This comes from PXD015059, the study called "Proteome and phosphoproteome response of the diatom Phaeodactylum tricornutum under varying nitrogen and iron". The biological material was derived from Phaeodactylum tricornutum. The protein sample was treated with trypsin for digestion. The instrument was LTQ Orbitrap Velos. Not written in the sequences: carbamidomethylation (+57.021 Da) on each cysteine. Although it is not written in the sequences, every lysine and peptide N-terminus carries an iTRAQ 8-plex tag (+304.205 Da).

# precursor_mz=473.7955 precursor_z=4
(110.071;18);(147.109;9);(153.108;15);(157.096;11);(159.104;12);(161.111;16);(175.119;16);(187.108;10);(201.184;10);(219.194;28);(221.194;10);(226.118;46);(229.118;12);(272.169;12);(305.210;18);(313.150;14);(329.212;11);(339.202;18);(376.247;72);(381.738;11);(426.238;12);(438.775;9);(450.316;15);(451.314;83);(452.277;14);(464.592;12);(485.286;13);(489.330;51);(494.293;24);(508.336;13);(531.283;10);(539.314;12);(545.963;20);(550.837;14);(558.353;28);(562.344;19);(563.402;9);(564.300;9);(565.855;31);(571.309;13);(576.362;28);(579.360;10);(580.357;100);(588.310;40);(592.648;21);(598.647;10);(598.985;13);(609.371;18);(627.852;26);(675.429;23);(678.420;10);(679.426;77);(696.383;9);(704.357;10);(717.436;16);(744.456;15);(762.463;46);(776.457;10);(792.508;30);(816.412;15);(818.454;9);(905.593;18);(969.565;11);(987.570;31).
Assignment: ALSVSPQILVEK, 99%
Mods: only the fixed ones; Formula: C72[13C]14H150N20[15N]2O24; Calculated monoisotopic mass: 1891.1604 Da; Error: -3.9 ppm; Bonds covered: 10 of 11; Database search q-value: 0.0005; Protein's organism: Phaeodactylum tricornutum; Order not fixed by the main ion series: P6-Q7
Fragment annotation: 580.357 = y2+; 451.314 = y1+; 679.426 = y3+; 376.247 = b1+; 489.330 = b2+; 762.463 = b5+; 226.118 = int PQ; 987.570 = b7+; 565.855 = y7++; 792.508 = y4+; 558.353 = b3-H2O+; 576.362 = b3+; 675.429 = b4+; 562.344 = y2-H2O+; 609.371 = y8++; 905.593 = y5+; 339.202 = int PQI; 305.210 = tag ion; 744.456 = b5-H2O+; 313.150 = int SPQ; 229.118 = int VE; 969.565 = b7-H2O+; 187.108 = int SV